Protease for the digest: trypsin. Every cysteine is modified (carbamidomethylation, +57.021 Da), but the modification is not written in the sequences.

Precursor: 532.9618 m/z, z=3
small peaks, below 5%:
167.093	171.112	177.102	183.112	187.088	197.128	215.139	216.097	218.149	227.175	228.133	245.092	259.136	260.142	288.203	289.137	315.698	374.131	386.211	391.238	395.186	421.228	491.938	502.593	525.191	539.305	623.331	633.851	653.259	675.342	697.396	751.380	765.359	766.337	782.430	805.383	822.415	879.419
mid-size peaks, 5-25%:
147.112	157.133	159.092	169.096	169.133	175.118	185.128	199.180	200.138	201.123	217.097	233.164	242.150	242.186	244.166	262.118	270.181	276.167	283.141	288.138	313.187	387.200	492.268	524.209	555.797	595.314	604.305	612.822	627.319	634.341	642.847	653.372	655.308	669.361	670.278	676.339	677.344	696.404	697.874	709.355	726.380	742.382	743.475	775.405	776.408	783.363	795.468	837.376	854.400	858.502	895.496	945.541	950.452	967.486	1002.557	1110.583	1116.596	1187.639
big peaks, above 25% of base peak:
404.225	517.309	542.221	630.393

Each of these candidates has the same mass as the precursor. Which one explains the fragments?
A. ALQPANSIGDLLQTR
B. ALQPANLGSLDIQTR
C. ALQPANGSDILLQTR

The answer is ALQPANGSDILLQTR, option C. Series b and y, matched ions: 14 for A, 11 for B and 18 for C.

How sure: 0.99
Assignments:
517.309 → y4
630.393 → y5
404.225 → y3
542.221 → int(PANGSD)
157.133 → a2
854.400 → b9
642.847 → y12 2+
743.475 → y6
858.502 → y7
185.128 → b2
276.167 → y2
175.118 → y1
967.486 → b10
1116.596 → y10
313.187 → b3
697.874 → y13-H2O 2+
950.452 → b10-NH3
1002.557 → y9
1187.639 → y11
199.180 → int(IL-CO)
242.150 → int(LQ)
283.141 → int(PAN)
169.096 → int(PA)
387.200 → y3-NH3
945.541 → y8
595.314 → b6
837.376 → b9-NH3
386.211 → y3-H2O
227.175 → int(IL)
374.131 → int(NGSD)
259.136 → y2-NH3
315.698 → y5 2+